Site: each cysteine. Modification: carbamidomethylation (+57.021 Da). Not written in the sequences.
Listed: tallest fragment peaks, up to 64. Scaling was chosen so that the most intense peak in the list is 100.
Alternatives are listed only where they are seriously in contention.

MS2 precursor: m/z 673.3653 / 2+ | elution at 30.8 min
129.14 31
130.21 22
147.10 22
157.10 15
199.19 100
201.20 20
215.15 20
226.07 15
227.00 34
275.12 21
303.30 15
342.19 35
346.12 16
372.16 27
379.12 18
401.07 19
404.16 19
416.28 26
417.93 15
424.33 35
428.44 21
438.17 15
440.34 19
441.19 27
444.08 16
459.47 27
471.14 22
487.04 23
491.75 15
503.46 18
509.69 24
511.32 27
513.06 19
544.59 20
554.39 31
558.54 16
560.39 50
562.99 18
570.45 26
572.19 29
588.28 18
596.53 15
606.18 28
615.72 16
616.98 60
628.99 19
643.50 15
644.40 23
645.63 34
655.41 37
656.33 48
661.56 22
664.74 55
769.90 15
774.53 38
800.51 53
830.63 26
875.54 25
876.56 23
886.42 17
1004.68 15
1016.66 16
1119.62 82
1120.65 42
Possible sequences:
1. LLDETLQEEKK | 0.99
Monoisotopic mass: 1344.7137 Da; Share of listed intensity explained: 42%; Cleavages seen: 9 of 10; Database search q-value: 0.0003; Observed mass: 1344.716 Da
Explained peaks:
129.14: y_1-H2O
147.10: y_1
199.19: a_2
227.00: b_2
275.12: y_2
342.19: b_3
404.16: y_3
471.14: b_4
560.39: y_9^2
572.19: b_5
616.98: y_10^2
644.40: y_5-NH3
661.56: y_5
664.74: prec-H2O^2
774.53: y_6
875.54: y_7
1004.68: y_8
1119.62: y_9
1120.65: y_9 iso1

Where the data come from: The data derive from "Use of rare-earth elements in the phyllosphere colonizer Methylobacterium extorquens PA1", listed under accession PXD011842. The specimen is from Methylorubrum extorquens PA1. Sample conditions: strain: PA1; material: bacterial cells; setting: in planta (Arabidopsis thaliana phyllosphere). The protease here was trypsin. Spectra were recorded on Orbitrap Fusion using HCD fragmentation. Fragment m/z values are accurate only to about 0.5.